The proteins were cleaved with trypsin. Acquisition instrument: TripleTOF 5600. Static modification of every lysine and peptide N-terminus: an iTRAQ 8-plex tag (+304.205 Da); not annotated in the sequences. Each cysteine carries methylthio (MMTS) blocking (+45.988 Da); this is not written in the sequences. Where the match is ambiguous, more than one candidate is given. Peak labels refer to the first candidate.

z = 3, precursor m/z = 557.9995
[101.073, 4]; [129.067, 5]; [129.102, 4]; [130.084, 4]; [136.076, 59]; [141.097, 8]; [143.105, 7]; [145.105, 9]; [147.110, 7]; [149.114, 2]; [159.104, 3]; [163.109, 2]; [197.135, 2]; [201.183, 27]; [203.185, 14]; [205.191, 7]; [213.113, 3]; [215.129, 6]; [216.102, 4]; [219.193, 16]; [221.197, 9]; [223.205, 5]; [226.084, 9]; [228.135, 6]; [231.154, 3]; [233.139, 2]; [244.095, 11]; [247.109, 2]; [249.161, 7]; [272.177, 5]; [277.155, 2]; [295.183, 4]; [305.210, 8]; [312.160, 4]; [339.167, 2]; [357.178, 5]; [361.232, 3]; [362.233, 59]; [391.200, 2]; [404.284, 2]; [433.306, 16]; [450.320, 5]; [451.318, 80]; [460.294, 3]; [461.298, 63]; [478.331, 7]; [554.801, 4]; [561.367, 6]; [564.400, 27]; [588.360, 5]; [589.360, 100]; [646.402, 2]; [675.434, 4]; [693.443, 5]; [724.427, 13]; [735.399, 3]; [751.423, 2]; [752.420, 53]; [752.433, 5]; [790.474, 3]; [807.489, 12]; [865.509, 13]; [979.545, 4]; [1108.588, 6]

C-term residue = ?
Lysine (K)

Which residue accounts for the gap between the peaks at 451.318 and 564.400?
Between the peaks lies a gap of 113.082, matching leucine or isoleucine (L/I), for which the residue mass is 113.084.

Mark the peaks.
136.08 is immonium Y, 228.14 is VQ internal, 249.16 is YL-CO internal, 277.16 is YL internal, 305.21 is cleaved tag, 339.17 is LNE-H2O internal, 357.18 is LNE internal, 362.23 is b1, 433.31 is a2, 451.32 is y1, 461.30 is b2, 561.37 is a3, 564.40 is y2, 589.36 is b3, 675.43 is y3-H2O, 693.44 is y3, 724.43 is a4, 735.40 is b4-NH3, 752.42 is b4, 807.49 is y4, 865.51 is b5, 979.55 is b6, 1108.59 is b7

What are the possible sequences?
GVQYLNEIK
How sure: high, 99%

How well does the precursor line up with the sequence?
The expected m/z is 558.0012, making the error -3.0 ppm.

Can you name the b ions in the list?
b1, b2, b3, b4, b5, b6 and b7.

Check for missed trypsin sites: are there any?
Count: 0.